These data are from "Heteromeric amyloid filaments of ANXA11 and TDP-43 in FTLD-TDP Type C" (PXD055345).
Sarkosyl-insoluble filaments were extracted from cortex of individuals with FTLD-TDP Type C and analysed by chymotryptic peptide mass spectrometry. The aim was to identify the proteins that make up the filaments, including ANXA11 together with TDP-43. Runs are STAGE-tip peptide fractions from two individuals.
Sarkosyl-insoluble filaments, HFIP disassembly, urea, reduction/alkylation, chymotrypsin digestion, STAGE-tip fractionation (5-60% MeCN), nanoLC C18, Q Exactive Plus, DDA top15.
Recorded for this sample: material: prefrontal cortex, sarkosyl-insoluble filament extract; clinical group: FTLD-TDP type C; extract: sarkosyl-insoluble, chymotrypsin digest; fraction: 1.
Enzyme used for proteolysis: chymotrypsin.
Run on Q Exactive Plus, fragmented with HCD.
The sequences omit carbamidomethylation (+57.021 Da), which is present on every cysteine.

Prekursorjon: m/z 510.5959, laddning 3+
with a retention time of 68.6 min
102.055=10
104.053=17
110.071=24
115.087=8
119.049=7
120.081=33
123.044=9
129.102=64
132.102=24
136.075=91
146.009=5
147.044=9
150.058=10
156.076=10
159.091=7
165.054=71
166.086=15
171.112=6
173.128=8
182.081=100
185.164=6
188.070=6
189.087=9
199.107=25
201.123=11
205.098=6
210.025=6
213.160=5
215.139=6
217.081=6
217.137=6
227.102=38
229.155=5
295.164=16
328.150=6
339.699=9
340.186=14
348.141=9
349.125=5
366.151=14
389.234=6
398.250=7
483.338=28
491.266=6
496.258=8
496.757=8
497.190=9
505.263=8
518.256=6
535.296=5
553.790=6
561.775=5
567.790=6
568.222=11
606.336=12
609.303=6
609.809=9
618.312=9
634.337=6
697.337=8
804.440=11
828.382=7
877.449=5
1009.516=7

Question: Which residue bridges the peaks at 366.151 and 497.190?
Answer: A residue mass of 131.040, that of methionine (M), matches the observed gap of 131.039.

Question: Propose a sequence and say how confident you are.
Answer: NNHMAKVLTPELY (very high, 99%)

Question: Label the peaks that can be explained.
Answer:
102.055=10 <imm(E)>
104.053=17 <imm(M)>
110.071=24 <imm(H)>
115.087=8 <none>
119.049=7 <none>
120.081=33 <none>
123.044=9 <none>
129.102=64 <none>
132.102=24 <none>
136.075=91 <imm(Y)>
146.009=5 <none>
147.044=9 <none>
150.058=10 <none>
156.076=10 <none>
159.091=7 <none>
165.054=71 <none>
166.086=15 <none>
171.112=6 <none>
173.128=8 <none>
182.081=100 <y1>
185.164=6 <none>
188.070=6 <none>
189.087=9 <none>
199.107=25 <none>
201.123=11 <none>
205.098=6 <none>
210.025=6 <none>
213.160=5 <none>
215.139=6 <none>
217.081=6 <none>
217.137=6 <none>
227.102=38 <none>
229.155=5 <none>
295.164=16 <y2>
328.150=6 <internal-TPE>
339.699=9 <none>
340.186=14 <internal-PEL>
348.141=9 <b3-H2O>
349.125=5 <b3-NH3>
366.151=14 <b3>
389.234=6 <none>
398.250=7 <none>
483.338=28 <none>
491.266=6 <none>
496.258=8 <b9-H2O++>
496.757=8 <b9-NH3++>
497.190=9 <b4>
505.263=8 <b9++>
518.256=6 <none>
535.296=5 <none>
553.790=6 <b10++>
561.775=5 <none>
567.790=6 <none>
568.222=11 <b5>
606.336=12 <none>
609.303=6 <b11-H2O++>
609.809=9 <none>
618.312=9 <b11++>
634.337=6 <none>
697.337=8 <none>
804.440=11 <none>
828.382=7 <none>
877.449=5 <none>
1009.516=7 <b9>